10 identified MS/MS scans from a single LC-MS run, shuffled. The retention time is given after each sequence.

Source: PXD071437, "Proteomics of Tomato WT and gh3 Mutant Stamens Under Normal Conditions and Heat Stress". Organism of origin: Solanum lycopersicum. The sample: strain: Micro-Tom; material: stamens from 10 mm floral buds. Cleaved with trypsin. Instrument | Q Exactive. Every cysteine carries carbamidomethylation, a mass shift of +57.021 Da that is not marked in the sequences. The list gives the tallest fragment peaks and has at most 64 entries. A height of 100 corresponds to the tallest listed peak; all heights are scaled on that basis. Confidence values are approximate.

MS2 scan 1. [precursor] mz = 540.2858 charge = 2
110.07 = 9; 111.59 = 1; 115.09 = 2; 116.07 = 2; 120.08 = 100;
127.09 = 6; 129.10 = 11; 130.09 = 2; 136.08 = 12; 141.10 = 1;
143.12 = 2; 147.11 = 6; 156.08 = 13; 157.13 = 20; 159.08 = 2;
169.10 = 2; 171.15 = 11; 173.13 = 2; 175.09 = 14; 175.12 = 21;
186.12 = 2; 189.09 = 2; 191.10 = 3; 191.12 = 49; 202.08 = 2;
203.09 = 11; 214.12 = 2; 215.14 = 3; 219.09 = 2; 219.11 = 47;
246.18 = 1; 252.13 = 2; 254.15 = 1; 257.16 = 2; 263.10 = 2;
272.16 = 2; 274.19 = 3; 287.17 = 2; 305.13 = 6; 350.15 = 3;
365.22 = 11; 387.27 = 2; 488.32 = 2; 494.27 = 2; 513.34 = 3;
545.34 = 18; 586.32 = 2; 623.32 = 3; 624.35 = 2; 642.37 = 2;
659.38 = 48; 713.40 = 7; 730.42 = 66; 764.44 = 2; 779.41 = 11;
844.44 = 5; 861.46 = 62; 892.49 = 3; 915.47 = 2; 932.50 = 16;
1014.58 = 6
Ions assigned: y1 at 175.12; y2 at 274.19; y3 at 387.27; y4 at 488.32; y5 at 545.34; y6 at 659.38; y7 at 730.42; y8 at 861.46; y9 at 932.50; b2 at 219.11; b3 at 350.15; y2-NH3 at 257.16; y7-NH3 at 713.40; y8-NH3 at 844.44; y9-NH3 at 915.47; a2 at 191.12; GT internal at 159.08; AM-CO internal at 175.09; AM internal at 203.09; TL internal at 215.14; GTL-H2O internal at 254.15; GTL internal at 272.16; imm(F) at 120.08
Interpretation: FAMANGTLVR
Match confidence: very high, 99%
Retention time: 55.5 min

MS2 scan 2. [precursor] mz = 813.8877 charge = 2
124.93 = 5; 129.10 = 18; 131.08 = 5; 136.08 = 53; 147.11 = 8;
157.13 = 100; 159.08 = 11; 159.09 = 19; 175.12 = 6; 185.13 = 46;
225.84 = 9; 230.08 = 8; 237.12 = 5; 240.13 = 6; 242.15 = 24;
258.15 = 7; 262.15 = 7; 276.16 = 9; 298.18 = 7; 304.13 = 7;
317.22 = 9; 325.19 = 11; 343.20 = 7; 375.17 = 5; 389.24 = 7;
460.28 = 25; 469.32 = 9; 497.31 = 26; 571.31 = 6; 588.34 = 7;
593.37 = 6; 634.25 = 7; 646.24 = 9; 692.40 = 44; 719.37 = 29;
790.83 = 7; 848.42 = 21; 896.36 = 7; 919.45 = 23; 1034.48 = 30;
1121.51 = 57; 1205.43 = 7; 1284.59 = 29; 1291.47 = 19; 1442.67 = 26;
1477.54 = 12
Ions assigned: y1 at 147.11; y2 at 276.16; y3 at 389.24; y4 at 460.28; y5 at 588.34; y6 at 719.37; y7 at 848.42; y8 at 919.45; y9 at 1034.48; y10 at 1121.51; y11 at 1284.59; y13 at 1442.67; b2 at 185.13; b3 at 242.15; b4 at 343.20; y1-H2O at 129.10; y2-H2O at 258.15; y5-NH3 at 571.31; b4-H2O at 325.19; a2 at 157.13; GT-CO internal at 131.08; GT internal at 159.08; imm(Y) at 136.08
Interpretation: AIGTYSDAEMQAIEK
Match confidence: very high, 99%
Retention time: 57.8 min

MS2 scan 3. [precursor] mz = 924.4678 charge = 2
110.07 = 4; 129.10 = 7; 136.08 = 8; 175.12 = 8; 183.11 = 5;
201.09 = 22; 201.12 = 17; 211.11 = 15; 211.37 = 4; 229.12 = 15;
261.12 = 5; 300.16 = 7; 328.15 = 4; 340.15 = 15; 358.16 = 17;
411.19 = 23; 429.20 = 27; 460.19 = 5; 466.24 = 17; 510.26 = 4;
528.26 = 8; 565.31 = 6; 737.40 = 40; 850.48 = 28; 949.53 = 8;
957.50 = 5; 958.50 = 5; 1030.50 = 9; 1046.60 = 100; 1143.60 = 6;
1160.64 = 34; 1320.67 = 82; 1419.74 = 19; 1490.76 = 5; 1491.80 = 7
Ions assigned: y1 at 175.12; y3 at 466.24; y4 at 565.31; y6 at 737.40; y7 at 850.48; y8 at 949.53; y9 at 1046.60; y10 at 1160.64; y11 at 1320.67; y12 at 1419.74; y13 at 1490.76; b2 at 229.12; b3 at 358.16; b4 at 429.20; b5 at 528.26; y10-NH3 at 1143.60; b2-H2O at 211.11; b3-H2O at 340.15; b4-H2O at 411.19; b5-H2O at 510.26; a2 at 201.12; EA internal at 201.09; VEA internal at 300.16; imm(Y) at 136.08
Interpretation: EVEAVCNPVITAVYQR
Match confidence: very high, 99%
Retention time: 72.3 min

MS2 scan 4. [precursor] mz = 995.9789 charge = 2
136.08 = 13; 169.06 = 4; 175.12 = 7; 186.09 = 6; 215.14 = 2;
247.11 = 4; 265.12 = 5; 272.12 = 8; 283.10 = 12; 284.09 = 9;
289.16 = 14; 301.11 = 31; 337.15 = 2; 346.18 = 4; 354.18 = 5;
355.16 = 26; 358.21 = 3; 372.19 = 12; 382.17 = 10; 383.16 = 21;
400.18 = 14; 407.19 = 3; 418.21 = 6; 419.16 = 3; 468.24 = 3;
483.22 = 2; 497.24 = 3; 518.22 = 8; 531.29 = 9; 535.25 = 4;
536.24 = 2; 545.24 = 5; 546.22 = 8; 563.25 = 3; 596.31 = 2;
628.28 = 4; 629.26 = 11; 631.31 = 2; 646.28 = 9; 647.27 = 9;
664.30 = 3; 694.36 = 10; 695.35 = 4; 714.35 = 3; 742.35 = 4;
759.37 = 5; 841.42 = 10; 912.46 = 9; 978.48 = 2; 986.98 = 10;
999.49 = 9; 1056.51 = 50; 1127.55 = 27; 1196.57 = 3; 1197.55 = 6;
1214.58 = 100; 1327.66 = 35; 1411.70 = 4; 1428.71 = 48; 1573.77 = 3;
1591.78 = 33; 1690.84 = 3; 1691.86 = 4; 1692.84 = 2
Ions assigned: y1 at 175.12; y2 at 289.16; y3 at 418.21; y4 at 531.29; y5 at 694.36; y6 at 841.42; y7 at 912.46; y8 at 999.49; y9 at 1056.51; y10 at 1127.55; y11 at 1214.58; y12 at 1327.66; y13 at 1428.71; y14 at 1591.78; y15 at 1690.84; b2 at 186.09; b3 at 301.11; b4 at 400.18; b5 at 563.25; b6 at 664.30; b15 at 1573.77; y11-H2O at 1196.57; y11-NH3 at 1197.55; b2-NH3 at 169.06; b3-H2O at 283.10; b3-NH3 at 284.09; b4-H2O at 382.17; b4-NH3 at 383.16; b5-H2O at 545.24; b5-NH3 at 546.22; b6-H2O at 646.28; b6-NH3 at 647.27; b7-H2O at 759.37; a4 at 372.19; a5 at 535.25; precursor-H2O^2 at 986.98; TI internal at 215.14; YT-H2O internal at 247.11; YT internal at 265.12; GDV internal at 272.12; imm(Y) at 136.08
Interpretation: QGDVYTISAGSAFYLENR
Match confidence: very high, 99%
Retention time: 76.3 min

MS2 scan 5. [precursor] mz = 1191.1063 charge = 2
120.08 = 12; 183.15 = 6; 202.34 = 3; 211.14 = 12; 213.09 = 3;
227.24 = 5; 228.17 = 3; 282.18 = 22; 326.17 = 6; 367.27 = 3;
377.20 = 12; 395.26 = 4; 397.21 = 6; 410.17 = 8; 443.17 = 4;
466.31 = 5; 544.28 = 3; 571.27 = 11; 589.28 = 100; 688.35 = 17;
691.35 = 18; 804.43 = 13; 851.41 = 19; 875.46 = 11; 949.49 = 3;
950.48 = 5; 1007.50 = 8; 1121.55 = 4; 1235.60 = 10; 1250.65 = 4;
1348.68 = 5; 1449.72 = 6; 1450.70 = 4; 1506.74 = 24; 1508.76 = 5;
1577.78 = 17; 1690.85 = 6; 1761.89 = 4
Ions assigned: y3 at 377.20; y5 at 589.28; y6 at 688.35; y7 at 851.41; y8 at 950.48; y9 at 1007.50; y10 at 1121.55; y11 at 1235.60; y12 at 1348.68; y13 at 1449.72; y14 at 1506.74; y15 at 1577.78; y16 at 1690.85; y17 at 1761.89; b3 at 410.17; b6 at 691.35; b7 at 804.43; b8 at 875.46; y5-H2O at 571.27; PL-CO internal at 183.15; PL internal at 211.14; DP internal at 213.09; PLA internal at 282.18; DPL internal at 326.17; PLAL internal at 395.26; DPLA internal at 397.21; PDTE internal at 443.17; PLALA internal at 466.31; imm(F) at 120.08
Interpretation: FFDPLALAGTLNNGVYVPDTEK
Match confidence: very high, 99%
Retention time: 106.0 min

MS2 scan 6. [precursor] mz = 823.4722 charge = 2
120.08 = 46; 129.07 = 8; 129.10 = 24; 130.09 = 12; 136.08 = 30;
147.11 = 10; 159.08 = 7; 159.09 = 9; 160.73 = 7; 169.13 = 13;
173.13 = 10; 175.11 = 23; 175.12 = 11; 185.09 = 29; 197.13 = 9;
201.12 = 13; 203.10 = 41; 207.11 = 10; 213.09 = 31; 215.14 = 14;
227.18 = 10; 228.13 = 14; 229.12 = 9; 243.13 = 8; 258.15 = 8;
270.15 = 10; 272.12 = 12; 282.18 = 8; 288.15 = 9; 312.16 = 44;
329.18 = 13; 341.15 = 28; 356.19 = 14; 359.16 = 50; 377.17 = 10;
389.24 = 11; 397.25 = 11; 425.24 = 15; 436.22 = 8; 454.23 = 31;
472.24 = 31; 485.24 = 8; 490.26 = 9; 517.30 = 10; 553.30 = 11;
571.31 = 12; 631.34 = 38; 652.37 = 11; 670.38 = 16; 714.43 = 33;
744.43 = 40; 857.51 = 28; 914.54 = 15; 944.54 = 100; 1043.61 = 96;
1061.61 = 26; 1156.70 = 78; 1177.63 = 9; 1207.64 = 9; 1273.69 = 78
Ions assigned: y1 at 147.11; y3 at 389.24; y4 at 517.30; y5 at 631.34; y6 at 744.43; y7 at 857.51; y8 at 944.54; y9 at 1043.61; y10 at 1156.70; b2 at 203.10; b4 at 377.17; b5 at 490.26; y1-H2O at 129.10; y1-NH3 at 130.09; y2-H2O at 258.15; b2-H2O at 185.09; b3-H2O at 272.12; b4-H2O at 359.16; b5-H2O at 472.24; a2 at 175.11; SI-CO internal at 173.13; SI internal at 201.12; LE-CO internal at 215.14; IL internal at 227.18; IN internal at 228.13; LE internal at 243.13; INQ internal at 356.19; NQLE internal at 485.24
Interpretation: TTSSILVSLINQLEK
Match confidence: very high, 99%
Retention time: 113.1 min

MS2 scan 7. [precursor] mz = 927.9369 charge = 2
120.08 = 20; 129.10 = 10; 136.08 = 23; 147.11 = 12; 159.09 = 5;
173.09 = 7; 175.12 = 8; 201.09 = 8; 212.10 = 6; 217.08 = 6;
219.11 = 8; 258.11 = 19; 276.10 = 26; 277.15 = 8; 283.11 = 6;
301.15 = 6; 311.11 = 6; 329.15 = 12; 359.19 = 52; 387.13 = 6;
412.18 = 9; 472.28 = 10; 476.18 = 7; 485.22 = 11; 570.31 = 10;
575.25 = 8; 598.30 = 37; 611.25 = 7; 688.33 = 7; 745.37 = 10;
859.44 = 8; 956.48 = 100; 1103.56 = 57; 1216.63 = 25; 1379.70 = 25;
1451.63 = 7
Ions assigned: y1 at 147.11; y3 at 359.19; y4 at 472.28; y7 at 859.44; y8 at 956.48; y9 at 1103.56; y10 at 1216.63; y11 at 1379.70; b2 at 201.09; b3 at 258.11; b4 at 329.15; b5 at 476.18; y1-H2O at 129.10; b5-CH4SO at 412.18; b6-CH4SO at 575.25; b7-CH4SO at 688.33; a2 at 173.09; a4 at 301.15; GAM[Oxidation] internal at 276.10; YL internal at 277.15; M[Oxidation]Y-CO internal at 283.11; M[Oxidation]Y internal at 311.11; PCIN internal at 485.22; PCINL internal at 598.30; imm(F) at 120.08; imm(Y) at 136.08
Interpretation: AEGAM[Oxidation]YLFPCINLPDK
Match confidence: high, 90%
Retention time: 87.1 min

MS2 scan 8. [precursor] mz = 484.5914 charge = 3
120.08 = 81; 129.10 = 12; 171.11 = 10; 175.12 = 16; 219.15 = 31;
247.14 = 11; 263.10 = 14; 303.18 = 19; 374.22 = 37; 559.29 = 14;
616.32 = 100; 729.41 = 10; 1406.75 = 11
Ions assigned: y1 at 175.12; y3 at 303.18; y4 at 374.22; y6 at 559.29; y7 at 616.32; b2 at 247.14; a2 at 219.15; IG internal at 171.11; FD internal at 263.10; imm(F) at 120.08
Interpretation: VFFDLTIGGQAAGR
Match confidence: very high, 99%
Retention time: 83.6 min

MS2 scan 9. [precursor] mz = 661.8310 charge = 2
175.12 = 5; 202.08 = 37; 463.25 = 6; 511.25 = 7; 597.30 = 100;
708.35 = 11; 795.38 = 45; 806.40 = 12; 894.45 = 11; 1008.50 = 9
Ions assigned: y4 at 463.25; y7 at 708.35; y8 at 795.38; y9 at 894.45; y10 at 1008.50; b2 at 202.08; b5-NH3 at 511.25; b6-H2O at 597.30
Interpretation: SNLNVSSSASQTK
Match confidence: very high, 99%
Retention time: 27.1 min

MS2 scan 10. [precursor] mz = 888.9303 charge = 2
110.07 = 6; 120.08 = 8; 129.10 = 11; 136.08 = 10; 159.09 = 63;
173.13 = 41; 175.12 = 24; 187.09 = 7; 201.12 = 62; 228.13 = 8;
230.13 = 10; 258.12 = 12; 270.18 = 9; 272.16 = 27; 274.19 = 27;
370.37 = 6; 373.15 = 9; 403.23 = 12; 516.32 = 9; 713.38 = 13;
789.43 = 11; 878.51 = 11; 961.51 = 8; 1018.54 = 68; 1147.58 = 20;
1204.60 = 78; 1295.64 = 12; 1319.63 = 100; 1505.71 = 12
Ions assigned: y1 at 175.12; y2 at 274.19; y3 at 403.23; y4 at 516.32; y6 at 789.43; y8 at 961.51; y9 at 1018.54; y10 at 1147.58; y11 at 1204.60; y12 at 1319.63; y13 at 1505.71; b2 at 201.12; b3 at 272.16; a2 at 173.13; AW-CO internal at 230.13; AW internal at 258.12; AWD internal at 373.15; imm(W) at 159.09
Interpretation: SIAWDGEGATCLIEVR
Match confidence: very high, 99%
Retention time: 79.8 min